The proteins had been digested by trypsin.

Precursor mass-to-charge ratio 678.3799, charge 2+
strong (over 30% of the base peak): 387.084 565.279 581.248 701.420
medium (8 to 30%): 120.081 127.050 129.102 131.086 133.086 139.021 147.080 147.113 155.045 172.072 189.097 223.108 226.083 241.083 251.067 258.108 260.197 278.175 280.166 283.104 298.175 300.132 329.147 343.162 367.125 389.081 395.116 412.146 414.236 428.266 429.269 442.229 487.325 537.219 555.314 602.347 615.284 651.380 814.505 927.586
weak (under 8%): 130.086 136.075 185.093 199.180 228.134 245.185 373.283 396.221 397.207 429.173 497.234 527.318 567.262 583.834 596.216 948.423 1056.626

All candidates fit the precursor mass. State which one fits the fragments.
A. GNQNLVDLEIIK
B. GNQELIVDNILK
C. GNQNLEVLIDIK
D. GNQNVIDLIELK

GNQELIVDNILK, listed as B. Tally of matched b and y ions: 6 for A, 12 for B, 5 for C and 5 for D.

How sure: very strong
Matched peaks:
| m/z | ion |
|---|---|
| 129.102 | y1-H2O |
| 130.086 | y1-NH3 |
| 147.113 | y1 |
| 155.045 | b2-NH3 |
| 172.072 | b2 |
| 260.197 | y2 |
| 283.104 | b3-NH3 |
| 300.132 | b3 |
| 329.147 | internal VDN |
| 343.162 | internal DNI |
| 373.283 | y3 |
| 412.146 | b4-NH3 |
| 429.173 | b4 |
| 442.229 | internal IVDN |
| 487.325 | y4 |
| 602.347 | y5 |
| 701.420 | y6 |
| 814.505 | y7 |
| 927.586 | y8 |
| 1056.626 | y9 |